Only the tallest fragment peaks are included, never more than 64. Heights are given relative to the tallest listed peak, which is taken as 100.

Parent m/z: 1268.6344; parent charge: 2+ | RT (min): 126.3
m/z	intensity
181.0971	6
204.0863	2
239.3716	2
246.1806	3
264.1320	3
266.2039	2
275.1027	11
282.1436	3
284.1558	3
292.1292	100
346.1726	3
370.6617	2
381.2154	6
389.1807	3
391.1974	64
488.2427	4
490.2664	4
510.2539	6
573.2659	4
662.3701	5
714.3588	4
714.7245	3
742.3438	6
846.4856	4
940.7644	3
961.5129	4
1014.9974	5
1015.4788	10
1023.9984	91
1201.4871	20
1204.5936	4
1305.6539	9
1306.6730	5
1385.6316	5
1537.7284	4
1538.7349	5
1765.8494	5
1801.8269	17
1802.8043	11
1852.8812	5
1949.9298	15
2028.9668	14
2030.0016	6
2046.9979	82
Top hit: YQVVPPSVETMTNEDLATLSDVK
Match probability: 99%
PTMs: none | Calculated mass: 2535.2414 Da | Error: +5.0 ppm | Explained intensity: 81% | Bonds covered: 13 of 22 | Protein: Calcium uniporter protein (MEDL_48764, A0A8S3TRA9) | Protein's organism: Mytilus edulis | Order not shown by the fragments: Y1-Q2, V8-E9, T10-M11, N13-E14, L16-A17, T18-D21, V22-K23
Peak labels: y_2 = 246.1806, a_2 = 264.1320, b_2-NH3 = 275.1027, int PPS = 282.1436, b_2 = 292.1292, int VPPS = 381.2154, b_3 = 391.1974, b_4 = 490.2664, int PPSVE = 510.2539, y_6 = 662.3701, y_8 = 846.4856, y_9 = 961.5129, y_19-H2O++ = 1014.9974, y_19-NH3++ = 1015.4788, y_19++ = 1023.9984, y_11 = 1204.5936, y_12 = 1305.6539, y_14 = 1537.7284, y_14 isotope = 1538.7349, y_16 = 1765.8494, y_17 = 1852.8812, y_18 = 1949.9298, y_19-H2O = 2028.9668, y_19 = 2046.9979

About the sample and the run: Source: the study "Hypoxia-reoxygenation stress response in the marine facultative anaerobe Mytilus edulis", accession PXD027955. The sample material stems from Mytilus edulis. Proteins were subjected to digestion with trypsin. Source instrument: Q Exactive.